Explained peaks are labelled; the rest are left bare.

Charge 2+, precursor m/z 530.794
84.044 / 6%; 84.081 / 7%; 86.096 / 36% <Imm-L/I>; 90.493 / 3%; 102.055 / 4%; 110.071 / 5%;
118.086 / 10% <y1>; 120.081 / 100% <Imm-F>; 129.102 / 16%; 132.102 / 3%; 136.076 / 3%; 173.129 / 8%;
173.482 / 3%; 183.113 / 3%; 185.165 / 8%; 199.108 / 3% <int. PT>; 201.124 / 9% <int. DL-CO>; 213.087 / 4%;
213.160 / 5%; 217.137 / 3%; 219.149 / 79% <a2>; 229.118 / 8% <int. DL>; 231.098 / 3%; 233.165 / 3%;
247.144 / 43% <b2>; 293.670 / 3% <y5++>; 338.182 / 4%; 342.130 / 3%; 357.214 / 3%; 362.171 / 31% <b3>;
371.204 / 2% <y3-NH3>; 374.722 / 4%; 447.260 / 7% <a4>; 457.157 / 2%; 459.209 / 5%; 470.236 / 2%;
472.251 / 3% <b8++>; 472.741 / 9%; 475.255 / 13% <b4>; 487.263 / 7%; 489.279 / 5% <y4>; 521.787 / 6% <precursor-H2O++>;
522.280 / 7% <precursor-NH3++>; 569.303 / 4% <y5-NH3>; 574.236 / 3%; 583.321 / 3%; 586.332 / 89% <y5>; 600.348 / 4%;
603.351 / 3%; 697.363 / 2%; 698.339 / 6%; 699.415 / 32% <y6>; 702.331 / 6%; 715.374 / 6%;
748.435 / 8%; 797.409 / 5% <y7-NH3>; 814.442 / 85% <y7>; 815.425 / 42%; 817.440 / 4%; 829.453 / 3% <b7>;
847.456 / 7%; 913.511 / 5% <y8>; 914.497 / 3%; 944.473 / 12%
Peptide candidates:
1. FVDLPTRNV, 99%
PTMs: none
Chemical formula: C48H77N13O14
Calculated monoisotopic mass: 1059.5713 Da
Cleavages seen: 7 of 8
Protein: Probable G-protein coupled receptor 174 (GPR174, Q9BXC1)
Neutral mass: 1059.573 Da
Residues whose order the peaks leave open: T6-R7
Probable co-eluting peptide: FVIKDPDEV, charge 2, m/z 531.28; its peaks: y4 459.209, y5 574.236, b5 603.351, y6 702.331, b7 815.425, b8 944.473

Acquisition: The biological source of the sample is Homo sapiens. Conditions of this sample: run type: fraction series; strain: SK-N-MC expressing HLA-A*02:01; material: cells; health: Ewing sarcoma; treatment: interferon gamma; dose: 100 IU/mL; time: 24 h; extract: HLA class I peptides (bb7.2 immunoprecipitation); fraction: 8. Take into account that no protease digestion was applied to these peptides. Instrument: Orbitrap Fusion; fragmentation: HCD.